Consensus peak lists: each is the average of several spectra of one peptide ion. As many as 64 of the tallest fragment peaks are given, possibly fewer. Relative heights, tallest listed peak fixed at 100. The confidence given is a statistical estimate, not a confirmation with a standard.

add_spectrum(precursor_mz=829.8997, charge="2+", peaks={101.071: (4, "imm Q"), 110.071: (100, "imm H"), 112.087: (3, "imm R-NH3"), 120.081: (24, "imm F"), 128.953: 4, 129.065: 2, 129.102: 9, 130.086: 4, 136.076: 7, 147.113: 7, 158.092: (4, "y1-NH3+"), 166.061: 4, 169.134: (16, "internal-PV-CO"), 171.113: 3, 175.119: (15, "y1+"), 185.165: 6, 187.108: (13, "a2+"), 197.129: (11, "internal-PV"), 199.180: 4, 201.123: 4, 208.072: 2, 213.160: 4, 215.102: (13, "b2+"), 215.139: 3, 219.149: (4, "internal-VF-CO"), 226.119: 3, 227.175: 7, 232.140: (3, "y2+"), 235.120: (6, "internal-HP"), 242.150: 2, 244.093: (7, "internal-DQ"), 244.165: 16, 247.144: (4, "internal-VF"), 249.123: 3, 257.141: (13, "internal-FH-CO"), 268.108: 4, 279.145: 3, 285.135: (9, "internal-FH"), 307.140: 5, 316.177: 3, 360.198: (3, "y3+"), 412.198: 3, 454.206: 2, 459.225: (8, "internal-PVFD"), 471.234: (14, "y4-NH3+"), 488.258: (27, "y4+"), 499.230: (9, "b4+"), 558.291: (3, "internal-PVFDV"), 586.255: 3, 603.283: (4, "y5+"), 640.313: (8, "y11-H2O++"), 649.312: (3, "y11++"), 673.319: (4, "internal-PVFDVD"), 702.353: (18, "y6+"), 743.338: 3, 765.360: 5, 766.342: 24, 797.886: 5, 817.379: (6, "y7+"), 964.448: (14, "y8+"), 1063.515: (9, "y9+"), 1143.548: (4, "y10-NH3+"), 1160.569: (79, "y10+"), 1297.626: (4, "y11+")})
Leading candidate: DVFHPVFDVDQQGR
P(correct): 0.99
Modifications: none
Monoisotopic mass: 1657.7849 Da
Explained intensity: 75%
Protein: Glutarate 2-hydroxylase (glaH, P76621)
Protein positions: 225-238
Residues whose order the peaks leave open: D1-V2

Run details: Taxon: Escherichia coli. Note that fragmentation was by HCD.